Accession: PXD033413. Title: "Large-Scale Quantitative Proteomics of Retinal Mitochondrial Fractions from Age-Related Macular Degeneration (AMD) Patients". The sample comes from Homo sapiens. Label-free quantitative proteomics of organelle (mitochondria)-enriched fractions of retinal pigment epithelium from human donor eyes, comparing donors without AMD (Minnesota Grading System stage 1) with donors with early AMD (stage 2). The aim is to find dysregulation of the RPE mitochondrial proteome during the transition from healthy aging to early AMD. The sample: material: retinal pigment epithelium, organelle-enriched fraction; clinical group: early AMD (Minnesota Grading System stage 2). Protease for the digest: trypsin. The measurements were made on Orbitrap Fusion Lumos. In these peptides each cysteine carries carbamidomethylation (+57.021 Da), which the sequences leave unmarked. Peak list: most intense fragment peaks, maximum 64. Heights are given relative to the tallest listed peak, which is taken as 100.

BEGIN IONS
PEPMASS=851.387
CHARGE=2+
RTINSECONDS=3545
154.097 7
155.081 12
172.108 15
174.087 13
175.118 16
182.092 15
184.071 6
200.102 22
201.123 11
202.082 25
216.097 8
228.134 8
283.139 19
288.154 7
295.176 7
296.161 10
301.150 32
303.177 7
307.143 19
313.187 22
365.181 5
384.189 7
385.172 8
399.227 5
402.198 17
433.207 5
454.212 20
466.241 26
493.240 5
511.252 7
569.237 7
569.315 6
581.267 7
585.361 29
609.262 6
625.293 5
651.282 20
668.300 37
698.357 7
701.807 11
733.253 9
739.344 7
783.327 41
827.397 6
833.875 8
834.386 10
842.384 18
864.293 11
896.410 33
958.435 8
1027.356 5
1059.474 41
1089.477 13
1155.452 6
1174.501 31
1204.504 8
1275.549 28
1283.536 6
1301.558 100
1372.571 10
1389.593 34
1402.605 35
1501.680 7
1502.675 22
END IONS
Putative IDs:
* QALNTDYLDSDYQR (high, 99%)
Mods: none
Intensity explained: 46%
Backbone bonds with an ion: 12 of 13
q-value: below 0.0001
Source protein: Endonuclease domain-containing 1 protein (ENDOD1, O94919)
Residues: 128-141
Taxon: Homo sapiens
Neutral mass: 1700.759 Da
Fragment ions: 172.108 a2, 175.118 y1, 182.092 b2-18, 200.102 b2, 216.097 int NT, 228.134 int LN, 295.176 b3-18, 296.161 b3-17, 303.177 y2, 313.187 b3, 466.241 y3, 511.252 b5-17, 581.267 y4, 625.293 b6-18, 668.300 y5, 783.327 y6, 842.384 precursor-18(2+), 896.410 y7, 1059.474 y8, 1174.501 y9, 1275.549 y10, 1372.571 y11-17, 1389.593 y11, 1502.675 y12
Looks chimeric with: NSVTPDMMEEMYKK/2 at m/z 851.88, with 202.082 b2, 301.150 b3, 402.198 b4, 569.315 y4, 698.357 y5, 827.397 y6, 958.435 y7, 1089.477 y8, 1204.504 y9, 1301.558 y10, 1402.605 y11, 1501.680 y12